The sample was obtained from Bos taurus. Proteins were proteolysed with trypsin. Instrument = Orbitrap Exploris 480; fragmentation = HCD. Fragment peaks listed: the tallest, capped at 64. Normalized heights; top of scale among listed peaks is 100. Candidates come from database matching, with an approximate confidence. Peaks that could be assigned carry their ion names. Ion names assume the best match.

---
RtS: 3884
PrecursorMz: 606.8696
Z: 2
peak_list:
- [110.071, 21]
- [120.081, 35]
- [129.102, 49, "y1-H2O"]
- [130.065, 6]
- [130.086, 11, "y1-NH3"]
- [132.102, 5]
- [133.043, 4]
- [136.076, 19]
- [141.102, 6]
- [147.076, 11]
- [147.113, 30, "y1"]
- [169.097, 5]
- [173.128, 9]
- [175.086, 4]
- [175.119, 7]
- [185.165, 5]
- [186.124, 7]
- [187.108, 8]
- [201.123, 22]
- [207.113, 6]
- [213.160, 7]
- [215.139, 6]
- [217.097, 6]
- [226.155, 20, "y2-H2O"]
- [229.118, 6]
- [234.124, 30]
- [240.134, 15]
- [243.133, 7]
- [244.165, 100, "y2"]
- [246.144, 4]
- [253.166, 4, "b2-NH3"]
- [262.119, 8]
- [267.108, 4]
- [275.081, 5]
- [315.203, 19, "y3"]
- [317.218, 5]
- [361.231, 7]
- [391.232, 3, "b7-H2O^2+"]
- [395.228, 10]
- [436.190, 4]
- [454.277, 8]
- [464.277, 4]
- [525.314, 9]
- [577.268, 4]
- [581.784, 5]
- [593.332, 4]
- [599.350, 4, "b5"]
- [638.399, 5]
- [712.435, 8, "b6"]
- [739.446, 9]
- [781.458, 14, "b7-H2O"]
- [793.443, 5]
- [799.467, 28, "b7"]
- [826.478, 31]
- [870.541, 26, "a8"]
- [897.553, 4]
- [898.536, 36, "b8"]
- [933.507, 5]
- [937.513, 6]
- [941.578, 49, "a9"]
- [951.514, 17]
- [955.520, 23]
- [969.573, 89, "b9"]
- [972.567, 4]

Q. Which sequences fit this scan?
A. LRESLLSVAPK
Posterior probability: 99%
Other candidates: n/a
Probable co-eluting peptide: GSLESTLAHGLK (2+), giving 317.218 = y3, 454.277 = y4, 525.314 = y5, 638.399 = y6, 739.446 = y7, 826.478 = y8, 955.520 = y9